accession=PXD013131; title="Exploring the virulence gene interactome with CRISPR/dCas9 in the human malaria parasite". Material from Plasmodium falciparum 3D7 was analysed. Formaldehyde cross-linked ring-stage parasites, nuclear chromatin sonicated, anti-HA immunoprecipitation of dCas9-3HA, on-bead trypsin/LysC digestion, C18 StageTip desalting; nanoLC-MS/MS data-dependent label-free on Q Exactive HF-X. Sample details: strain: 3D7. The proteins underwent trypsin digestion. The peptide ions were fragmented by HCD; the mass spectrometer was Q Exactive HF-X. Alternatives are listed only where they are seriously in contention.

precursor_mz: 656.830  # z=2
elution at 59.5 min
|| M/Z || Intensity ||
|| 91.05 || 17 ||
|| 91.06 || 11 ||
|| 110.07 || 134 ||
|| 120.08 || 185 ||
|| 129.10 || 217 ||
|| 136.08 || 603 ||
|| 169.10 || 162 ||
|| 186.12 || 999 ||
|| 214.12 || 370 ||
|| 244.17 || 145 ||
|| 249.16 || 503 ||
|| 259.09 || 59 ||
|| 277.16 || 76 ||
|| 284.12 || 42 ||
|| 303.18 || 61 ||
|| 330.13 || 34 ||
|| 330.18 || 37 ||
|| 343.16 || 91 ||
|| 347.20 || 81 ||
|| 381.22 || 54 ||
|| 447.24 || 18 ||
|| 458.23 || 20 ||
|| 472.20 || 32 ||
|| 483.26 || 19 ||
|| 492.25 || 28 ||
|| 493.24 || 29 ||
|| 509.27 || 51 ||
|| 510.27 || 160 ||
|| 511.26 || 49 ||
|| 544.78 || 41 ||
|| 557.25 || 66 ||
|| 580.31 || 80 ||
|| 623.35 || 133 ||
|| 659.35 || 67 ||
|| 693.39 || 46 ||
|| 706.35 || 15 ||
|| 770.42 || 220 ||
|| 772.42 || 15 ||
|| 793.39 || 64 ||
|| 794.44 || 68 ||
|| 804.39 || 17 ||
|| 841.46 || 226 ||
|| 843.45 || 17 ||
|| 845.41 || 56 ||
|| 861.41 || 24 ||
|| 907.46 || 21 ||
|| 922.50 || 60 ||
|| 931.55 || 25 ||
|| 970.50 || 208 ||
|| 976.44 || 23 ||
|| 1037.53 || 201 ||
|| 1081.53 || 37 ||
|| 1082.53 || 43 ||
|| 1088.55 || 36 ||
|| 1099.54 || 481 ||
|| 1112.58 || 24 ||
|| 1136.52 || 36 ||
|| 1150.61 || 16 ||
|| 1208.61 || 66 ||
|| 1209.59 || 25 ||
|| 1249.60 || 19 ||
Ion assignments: 347.20 (y3+ +TAR), 510.27 (y4+ +Y), 623.35 (y5+ +L), 770.42 (y6+ +F), 841.46 (y7+ +A), 970.50 (y8+ +E), 1099.54 (y9+ +E), 214.12 (b2+ +NV), 343.16 (b3+ +E), 472.20 (b4+ +E), 330.18 (y3-NH3+), 493.24 (y4-NH3+), 303.18 (y5-H2O++), 1081.53 (y9-H2O+), 186.12 (a2+), 249.16 (int(LY-CO)), 259.09 (int(EE)), 277.16 (int(LY)), 330.13 (int(EEA)), 120.08 (imm. F), 136.08 (imm. Y), 1082.53 (y9-H2O+ iso1)
Top hit: NVEEAFLYTAR
Reliability: almost certain
Mods: none | Monoisotopic mass: 1311.6459 Da | Source protein: Ras-related protein Rab-2 (PF3D7_1231100, Q8I5A9) | Taxon: Plasmodium falciparum | Observed mass: 1311.645 Da